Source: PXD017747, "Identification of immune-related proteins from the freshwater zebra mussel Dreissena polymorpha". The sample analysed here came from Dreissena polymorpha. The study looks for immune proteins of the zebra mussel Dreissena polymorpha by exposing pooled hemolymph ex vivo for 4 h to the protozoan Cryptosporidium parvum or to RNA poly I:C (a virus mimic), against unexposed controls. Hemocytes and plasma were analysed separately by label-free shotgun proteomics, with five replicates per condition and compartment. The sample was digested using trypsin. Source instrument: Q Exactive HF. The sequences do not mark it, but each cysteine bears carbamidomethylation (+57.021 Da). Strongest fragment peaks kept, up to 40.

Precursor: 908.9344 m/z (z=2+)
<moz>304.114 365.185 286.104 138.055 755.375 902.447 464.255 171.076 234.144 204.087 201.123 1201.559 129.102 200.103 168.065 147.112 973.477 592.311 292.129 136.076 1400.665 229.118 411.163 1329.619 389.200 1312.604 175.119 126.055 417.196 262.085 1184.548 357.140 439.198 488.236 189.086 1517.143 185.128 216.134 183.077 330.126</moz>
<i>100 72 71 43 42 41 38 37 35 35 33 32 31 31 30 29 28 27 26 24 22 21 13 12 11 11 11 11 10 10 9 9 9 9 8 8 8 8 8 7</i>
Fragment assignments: 129.102 (y1-H2O), 136.076 (imm(Y)), 147.112 (y1), 171.076 (b2-H2O), 185.128 (int(LA)), 189.086 (b2), 200.103 (int(AQ)), 201.123 (int(DL-CO)), 216.134 (y2-H2O), 229.118 (int(DL)), 234.144 (y2), 286.104 (b3-H2O), 292.129 (int(YQ)), 304.114 (b3), 365.185 (y3), 389.200 (a4), 417.196 (b4), 439.198 (int(FYQ)), 464.255 (y4), 488.236 (b5), 592.311 (y5), 755.375 (y6), 902.447 (y7), 973.477 (y8), 1184.548 (y10-NH3), 1201.559 (y10), 1312.604 (y11-NH3), 1329.619 (y11), 1400.665 (y12)
Best hit: STDLAQNNAFYQVMSK
Reliability: near certain
Also possible: nothing close
Elemental formula: C78H121N21O27S
Calculated monoisotopic mass: 1815.8461 Da
Precursor error: +4.5 ppm
Explained intensity: 82%
Backbone bonds with an ion: 13 of 15
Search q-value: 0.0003
Observed mass: 1815.854 Da
Order not shown by the fragments: S1-T2